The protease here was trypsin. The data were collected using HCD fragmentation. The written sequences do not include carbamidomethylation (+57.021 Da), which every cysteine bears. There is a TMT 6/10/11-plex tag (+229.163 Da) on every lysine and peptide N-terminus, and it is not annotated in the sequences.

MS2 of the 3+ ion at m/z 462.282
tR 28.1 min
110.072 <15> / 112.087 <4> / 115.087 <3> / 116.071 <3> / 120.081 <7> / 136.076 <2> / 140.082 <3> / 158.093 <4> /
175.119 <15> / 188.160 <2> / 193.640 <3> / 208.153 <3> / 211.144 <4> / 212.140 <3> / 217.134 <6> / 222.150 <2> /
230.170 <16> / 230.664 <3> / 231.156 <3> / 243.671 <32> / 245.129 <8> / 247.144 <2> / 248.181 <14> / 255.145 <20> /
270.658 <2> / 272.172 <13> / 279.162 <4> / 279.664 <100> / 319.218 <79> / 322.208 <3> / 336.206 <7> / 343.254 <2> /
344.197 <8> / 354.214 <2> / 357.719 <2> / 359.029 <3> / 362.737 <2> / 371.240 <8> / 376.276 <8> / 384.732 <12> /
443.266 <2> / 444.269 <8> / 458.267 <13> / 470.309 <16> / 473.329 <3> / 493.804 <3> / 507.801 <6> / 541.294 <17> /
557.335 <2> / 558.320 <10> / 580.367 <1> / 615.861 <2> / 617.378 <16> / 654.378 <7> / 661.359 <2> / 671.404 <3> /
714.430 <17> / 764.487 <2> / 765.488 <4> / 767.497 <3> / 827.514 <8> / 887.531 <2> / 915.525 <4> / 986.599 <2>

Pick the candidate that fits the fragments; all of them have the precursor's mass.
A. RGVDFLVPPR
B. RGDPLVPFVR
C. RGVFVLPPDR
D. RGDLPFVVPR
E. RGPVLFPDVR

Choice D (RGDLPFVVPR). A count of matched b and y ions gives 5 for A, 8 for B, 3 for C, 19 for D and 3 for E.

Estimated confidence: firm, 99%
Peak assignments: 175.12 y1, 272.17 y2, 371.24 y3, 470.31 y4, 617.38 y5, 714.43 y6, 357.72 y6^2, 827.51 y7, 193.64 b1^2, 222.15 b2^2, 558.32 b3, 279.66 b3^2, 671.40 b4, 336.21 b4^2, 384.73 b5^2, 915.53 b6, 458.27 b6^2, 507.80 b7^2, 557.34 b8^2, 158.09 y1-NH3, 255.15 y2-NH3, 354.21 y3-NH3, 541.29 b3-NH3, 270.66 b3-H2O^2, 654.38 b4-NH3, 887.53 a6, 211.14 int LP, 217.13 int PF-CO, 245.13 int PF, 247.14 int FV, 344.20 int PFV, 443.27 int PFVV, 112.09 immonium R-NH3, 120.08 immonium F, 230.17 whole tag